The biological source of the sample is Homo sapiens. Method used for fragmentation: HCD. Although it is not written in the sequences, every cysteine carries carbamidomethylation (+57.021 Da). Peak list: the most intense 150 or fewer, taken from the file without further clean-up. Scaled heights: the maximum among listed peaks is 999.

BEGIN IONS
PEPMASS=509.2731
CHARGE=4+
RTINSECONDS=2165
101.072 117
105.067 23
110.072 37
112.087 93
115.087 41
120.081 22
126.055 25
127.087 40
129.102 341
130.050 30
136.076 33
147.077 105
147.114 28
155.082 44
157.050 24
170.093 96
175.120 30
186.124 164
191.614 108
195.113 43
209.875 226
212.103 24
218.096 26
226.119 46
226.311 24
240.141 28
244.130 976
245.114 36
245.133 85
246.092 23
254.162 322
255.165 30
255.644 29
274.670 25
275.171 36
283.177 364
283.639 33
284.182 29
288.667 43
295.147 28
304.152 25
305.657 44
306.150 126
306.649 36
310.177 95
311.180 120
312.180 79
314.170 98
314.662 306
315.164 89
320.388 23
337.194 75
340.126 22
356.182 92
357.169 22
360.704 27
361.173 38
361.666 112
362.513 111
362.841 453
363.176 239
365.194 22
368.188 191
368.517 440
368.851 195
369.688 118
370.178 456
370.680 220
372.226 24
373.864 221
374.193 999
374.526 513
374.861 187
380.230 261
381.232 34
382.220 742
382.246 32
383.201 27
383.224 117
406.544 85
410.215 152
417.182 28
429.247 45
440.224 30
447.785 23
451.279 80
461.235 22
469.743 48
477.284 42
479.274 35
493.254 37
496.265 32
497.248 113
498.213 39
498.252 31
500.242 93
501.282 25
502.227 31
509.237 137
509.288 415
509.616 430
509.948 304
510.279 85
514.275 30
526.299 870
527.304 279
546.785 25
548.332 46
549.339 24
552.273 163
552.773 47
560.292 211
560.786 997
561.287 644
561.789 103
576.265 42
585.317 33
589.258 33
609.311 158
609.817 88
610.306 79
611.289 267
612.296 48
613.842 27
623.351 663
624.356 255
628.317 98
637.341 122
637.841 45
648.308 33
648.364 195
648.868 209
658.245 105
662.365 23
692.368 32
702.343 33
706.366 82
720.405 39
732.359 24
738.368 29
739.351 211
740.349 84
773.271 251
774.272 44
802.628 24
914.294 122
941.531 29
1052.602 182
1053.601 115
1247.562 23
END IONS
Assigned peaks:
Imm-Q 101.072
Imm-R-NH3 112.087
int PG-CO 127.087
y1-NH3+ 130.050
y1+ 147.077
int PG 155.082
int GK 186.124
int PP 195.113
b4-NH3++ 212.103
y2-H2O+ 226.119
y2+ 244.130
y2+ 13C 245.133
b2+ 254.162
b2+ 13C 255.165
int PGK 283.177
int PGK 13C 284.182
b6++ 306.150
b6++ 13C 306.649
y7++ 360.704
b7-H2O++ 361.173
b7-NH3++ 361.666
b3-H2O+ 365.194
b7++ 370.178
b7++ 13C 370.680
y3+ 372.226
b10+++ 374.193
b10+++ 13C 374.526
b10+++ 13C2 374.861
int PPGK 380.230
int PPGK 13C 381.232
int PQR 382.220
b3+ 383.201
int PQR 13C 383.224
b11+++ 406.544
y4+ 429.247
b4+ 440.224
int PPPGK 477.284
int PQRP 479.274
b5+ 497.248
b5+ 13C 498.252
int QPQR 510.279
y5+ 526.299
y5+ 13C 527.304
b10-NH3++ 552.273
b10-NH3++ 13C 552.773
b10++ 560.786
b10++ 13C 561.287
b10++ 13C2 561.789
b11++ 609.311
b11++ 13C 609.817
b6+ 611.289
b6+ 13C 612.296
y6+ 623.351
y6+ 13C 624.356
y12++ 648.364
y12++ 13C 648.868
b13++ 706.366
y7+ 720.405
b7+ 739.351
b7+ 13C 740.349
Best candidate: RPQ[Deamidated]GGNQPQRPPPPPGKPQ, probability 35%; RPQGGNQ[Deamidated]PQRPPPPPGKPQ, probability 35%; RPQGGN[Deamidated]QPQRPPPPPGKPQ, probability 25%
The doubt is over which residue is modified.
Organism: Homo sapiens; Observed mass: 2033.063 Da